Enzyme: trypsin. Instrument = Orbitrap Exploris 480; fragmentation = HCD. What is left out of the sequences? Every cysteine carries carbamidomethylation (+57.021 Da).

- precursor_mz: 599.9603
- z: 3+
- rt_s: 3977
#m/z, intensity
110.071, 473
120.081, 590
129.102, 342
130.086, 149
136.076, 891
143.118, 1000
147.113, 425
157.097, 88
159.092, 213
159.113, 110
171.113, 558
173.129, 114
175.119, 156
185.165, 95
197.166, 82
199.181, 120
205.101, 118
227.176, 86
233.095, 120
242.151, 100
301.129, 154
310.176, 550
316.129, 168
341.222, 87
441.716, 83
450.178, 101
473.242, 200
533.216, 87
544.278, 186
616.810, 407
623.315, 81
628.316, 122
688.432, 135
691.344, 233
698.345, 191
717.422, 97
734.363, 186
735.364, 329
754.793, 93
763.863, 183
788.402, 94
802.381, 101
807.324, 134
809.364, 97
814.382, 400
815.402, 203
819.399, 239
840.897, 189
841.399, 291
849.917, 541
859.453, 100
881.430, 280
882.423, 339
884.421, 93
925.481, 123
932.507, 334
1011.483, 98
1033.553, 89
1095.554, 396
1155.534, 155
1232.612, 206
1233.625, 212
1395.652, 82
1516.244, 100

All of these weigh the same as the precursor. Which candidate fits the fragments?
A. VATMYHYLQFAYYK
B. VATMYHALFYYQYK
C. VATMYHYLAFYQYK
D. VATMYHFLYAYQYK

Result: A, VATMYHYLQFAYYK. Count the b and y ions that match: 14 for A, 11 for B, 12 for C and 11 for D.

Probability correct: 0.99
Assignments:
| m/z | ion |
|---|---|
| 110.071 | imm(H) |
| 120.081 | imm(F) |
| 129.102 | y1-H2O |
| 130.086 | y1-NH3 |
| 136.076 | imm(Y) |
| 143.118 | a2 |
| 147.113 | y1 |
| 171.113 | b2 |
| 205.101 | int TM-CO |
| 233.095 | int TM |
| 242.151 | int LQ |
| 301.129 | int YH |
| 310.176 | y2 |
| 473.242 | y3 |
| 533.216 | int TMYH |
| 544.278 | y4 |
| 616.810 | y9²⁺ |
| 691.344 | y5 |
| 698.345 | y10²⁺ |
| 763.863 | y11²⁺ |
| 802.381 | y6-NH3 |
| 814.382 | y12²⁺ |
| 819.399 | y6 |
| 840.897 | y13-H2O²⁺ |
| 841.399 | y13-NH3²⁺ |
| 849.917 | y13²⁺ |
| 1095.554 | y8 |
| 1232.612 | y9 |
| 1233.625 | y9+i |